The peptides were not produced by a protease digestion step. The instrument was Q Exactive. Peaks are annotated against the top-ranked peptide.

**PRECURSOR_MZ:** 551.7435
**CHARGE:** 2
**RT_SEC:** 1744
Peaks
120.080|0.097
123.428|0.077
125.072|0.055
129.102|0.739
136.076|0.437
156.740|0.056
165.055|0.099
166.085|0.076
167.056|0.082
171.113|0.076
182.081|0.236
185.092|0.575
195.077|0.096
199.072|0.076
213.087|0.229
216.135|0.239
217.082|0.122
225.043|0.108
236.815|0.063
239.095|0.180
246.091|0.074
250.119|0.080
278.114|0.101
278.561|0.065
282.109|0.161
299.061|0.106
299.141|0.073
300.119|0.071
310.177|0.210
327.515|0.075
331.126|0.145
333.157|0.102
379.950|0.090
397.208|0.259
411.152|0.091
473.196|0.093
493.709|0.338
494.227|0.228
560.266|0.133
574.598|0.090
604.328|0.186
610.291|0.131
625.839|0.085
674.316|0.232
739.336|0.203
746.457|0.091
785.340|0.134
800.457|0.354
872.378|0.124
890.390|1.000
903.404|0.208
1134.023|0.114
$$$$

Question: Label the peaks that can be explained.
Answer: 890.390 -> y7, 185.092 -> a2, 136.076 -> imm. Y, 397.208 -> y3, 216.135 -> internal SK, 182.081 -> y1, 674.316 -> y5, 213.087 -> b2, 494.227 -> y8 2+, 310.177 -> y2, 282.109 -> b3-H2O, 331.126 -> internal SEN, 785.340 -> y6-H2O, 560.266 -> y4, 872.378 -> y7-H2O, 217.082 -> internal SE, 278.114 -> internal NY, 195.077 -> b2-H2O, 411.152 -> b4-H2O, 250.119 -> internal NY-CO, 199.072 -> internal SE-H2O, 300.119 -> b3

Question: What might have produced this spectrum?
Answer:
1) DPSENYSKY (99%)

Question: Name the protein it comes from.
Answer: DNA mismatch repair protein Msh6 (MSH6, P52701), residues 530 to 538.